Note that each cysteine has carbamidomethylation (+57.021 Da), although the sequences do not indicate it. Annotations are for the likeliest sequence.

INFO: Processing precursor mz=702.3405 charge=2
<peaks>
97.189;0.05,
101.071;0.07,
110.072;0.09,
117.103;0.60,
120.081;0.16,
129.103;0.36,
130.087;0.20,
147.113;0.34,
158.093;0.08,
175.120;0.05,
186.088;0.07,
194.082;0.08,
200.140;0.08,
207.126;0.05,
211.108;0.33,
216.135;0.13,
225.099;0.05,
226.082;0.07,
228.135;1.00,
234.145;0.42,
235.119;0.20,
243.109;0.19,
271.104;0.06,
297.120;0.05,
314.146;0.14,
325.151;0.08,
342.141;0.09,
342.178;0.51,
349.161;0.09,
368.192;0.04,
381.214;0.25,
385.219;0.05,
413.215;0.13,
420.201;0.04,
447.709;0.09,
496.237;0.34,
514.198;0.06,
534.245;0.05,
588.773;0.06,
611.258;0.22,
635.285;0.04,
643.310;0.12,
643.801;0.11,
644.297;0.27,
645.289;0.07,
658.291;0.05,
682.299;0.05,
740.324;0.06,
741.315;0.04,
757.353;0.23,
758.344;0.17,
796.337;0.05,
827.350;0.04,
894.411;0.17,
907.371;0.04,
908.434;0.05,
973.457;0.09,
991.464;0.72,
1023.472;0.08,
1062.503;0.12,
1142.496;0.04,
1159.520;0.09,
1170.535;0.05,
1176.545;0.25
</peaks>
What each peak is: 147.113 [y1 +K], 234.145 [y2 +S], 381.214 [y3 +F], 496.237 [y4 +D], 643.310 [y5 +F], 757.353 [y6 +N], 894.411 [y7 +H], 447.709 [y7²⁺], 991.464 [y8 +P], 1062.503 [y9 +A], 1176.545 [y10 +N], 588.773 [y10²⁺], 228.135 [b2 +VQ], 342.178 [b3 +N], 413.215 [b4 +A], 908.434 [b8], 1023.472 [b9 +D], 1170.535 [b10 +F], 129.103 [y1-H2O], 130.087 [y1-NH3], 216.135 [y2-H2O], 740.324 [y6-NH3], 973.457 [y8-H2O], 1159.520 [y10-NH3], 643.801 [y11-H2O²⁺], 644.297 [y11-NH3²⁺], 211.108 [b2-NH3], 325.151 [b3-NH3], 200.140 [a2], 385.219 [a4], 158.093 [internal NA-CO], 186.088 [internal NA], 207.126 [internal PH-CO], 235.119 [internal PH], 243.109 [internal QN], 314.146 [internal QNA], 349.161 [internal PHN], 420.201 [internal NAPH], 611.258 [internal PHNFD], 101.071 [Imm-Q], 110.072 [Imm-H], 120.081 [Imm-F]
Assignment: VQNAPHNFDFSK
P(correct): 99%
Chemical formula: C63H90N18O19 | Intensity explained: 82%

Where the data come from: Recorded for this sample: material: dried whole insect powder. Proteolysis: trypsin. Instrument: Q Exactive HF.